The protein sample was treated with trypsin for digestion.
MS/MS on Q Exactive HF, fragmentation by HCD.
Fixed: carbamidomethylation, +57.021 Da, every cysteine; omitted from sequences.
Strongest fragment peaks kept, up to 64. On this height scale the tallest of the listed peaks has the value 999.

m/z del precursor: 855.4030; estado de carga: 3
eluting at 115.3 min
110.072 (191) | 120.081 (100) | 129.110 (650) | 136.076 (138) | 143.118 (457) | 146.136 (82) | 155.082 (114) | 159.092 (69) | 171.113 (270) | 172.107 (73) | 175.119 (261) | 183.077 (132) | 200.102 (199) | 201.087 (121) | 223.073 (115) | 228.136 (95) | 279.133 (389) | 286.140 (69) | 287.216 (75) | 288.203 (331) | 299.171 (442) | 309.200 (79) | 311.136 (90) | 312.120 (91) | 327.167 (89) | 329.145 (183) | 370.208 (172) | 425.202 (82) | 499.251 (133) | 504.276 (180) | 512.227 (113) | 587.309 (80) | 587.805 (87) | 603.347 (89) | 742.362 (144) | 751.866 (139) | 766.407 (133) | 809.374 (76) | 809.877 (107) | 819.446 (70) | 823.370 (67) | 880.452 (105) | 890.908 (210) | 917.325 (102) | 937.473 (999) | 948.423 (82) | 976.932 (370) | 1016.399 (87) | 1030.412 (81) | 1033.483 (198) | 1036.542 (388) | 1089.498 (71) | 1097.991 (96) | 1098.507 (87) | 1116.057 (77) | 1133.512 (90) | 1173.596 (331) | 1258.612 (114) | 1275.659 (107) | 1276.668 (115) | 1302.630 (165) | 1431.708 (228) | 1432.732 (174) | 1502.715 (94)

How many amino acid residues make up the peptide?
Number of residues: 23.

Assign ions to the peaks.
175.119,y1 +R
288.203,y2 +L
504.276,y4 +SE
603.347,y5 +V
766.407,y6 +Y
880.452,y7 +N
937.473,y8 +G
1036.542,y9 +V
1173.596,y10 +H
587.309,y10^2
1302.630,y11 +E
1502.715,y13 +AE
751.866,y13^2
809.374,y14^2 +D
890.908,y15^2 +Y
948.423,y16^2 +D
976.932,y17^2 +G
1033.483,y18^2 +L
1097.991,y19^2 +E
171.113,b2 +AV
299.171,b3 +Q
370.208,b4 +A
499.251,b5 +E
1133.512,b11
143.118,a2
172.107,int. QA-CO
183.077,int. AE-H2O
200.102,int. QA
201.087,int. AE
228.136,int. VQ
286.140,int. LGD
311.136,int. QAE-H2O
329.145,int. QAE
110.072,Imm-H
136.076,Imm-Y
587.805,y10^2 iso1
809.877,y14^2 iso1

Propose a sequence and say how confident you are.
AVQAELGDYDAEEHVGNYVSELR - 0.99